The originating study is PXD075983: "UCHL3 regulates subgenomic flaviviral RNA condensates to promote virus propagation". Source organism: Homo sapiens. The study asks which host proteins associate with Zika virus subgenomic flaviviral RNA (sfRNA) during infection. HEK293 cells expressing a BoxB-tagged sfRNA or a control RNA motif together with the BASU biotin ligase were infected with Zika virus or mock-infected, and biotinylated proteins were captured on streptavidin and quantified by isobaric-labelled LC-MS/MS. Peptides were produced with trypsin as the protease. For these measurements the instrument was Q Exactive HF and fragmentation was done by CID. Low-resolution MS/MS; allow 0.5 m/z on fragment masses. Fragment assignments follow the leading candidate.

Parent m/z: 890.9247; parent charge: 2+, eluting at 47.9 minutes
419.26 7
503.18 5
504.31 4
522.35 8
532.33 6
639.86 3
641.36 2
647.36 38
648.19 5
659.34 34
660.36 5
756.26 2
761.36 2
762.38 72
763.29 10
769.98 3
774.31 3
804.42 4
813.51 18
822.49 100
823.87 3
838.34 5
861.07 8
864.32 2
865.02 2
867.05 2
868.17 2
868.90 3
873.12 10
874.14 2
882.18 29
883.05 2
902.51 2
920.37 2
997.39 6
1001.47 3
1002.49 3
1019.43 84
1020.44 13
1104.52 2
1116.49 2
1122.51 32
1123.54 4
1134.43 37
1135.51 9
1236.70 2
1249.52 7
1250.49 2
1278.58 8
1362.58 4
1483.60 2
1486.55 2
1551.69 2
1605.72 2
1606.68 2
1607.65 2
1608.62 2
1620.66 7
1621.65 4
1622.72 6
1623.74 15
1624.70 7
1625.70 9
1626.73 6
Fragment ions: [(503.18, "y4"), (659.34, "y5"), (774.31, "y6"), (1019.43, "y9"), (1134.43, "y10"), (1249.52, "y11"), (1362.58, "y12"), (419.26, "b1"), (532.33, "b2"), (647.36, "b3"), (762.38, "b4"), (920.37, "b6"), (1122.51, "b8"), (1278.58, "b9"), (1625.70, "b12"), (813.51, "b12^2"), (641.36, "y5-H2O"), (1001.47, "y9-H2O"), (1116.49, "y10-H2O"), (902.51, "b6-H2O"), (1104.52, "b8-H2O"), (882.18, "precursor-H2O^2"), (648.19, "b3 isotope"), (660.36, "y5 isotope"), (763.29, "b4 isotope"), (1020.44, "y9 isotope"), (1123.54, "b8 isotope"), (1135.51, "y10 isotope"), (1250.49, "y11 isotope"), (1626.73, "b12 isotope")]
Interpretation: (tmtpro)-NIDDGTSDRPYSH
Estimated confidence: very high
Theoretical neutral mass: 1779.8348 Da; Explained intensity: 67%; Peptide ends: one end was not made by the enzyme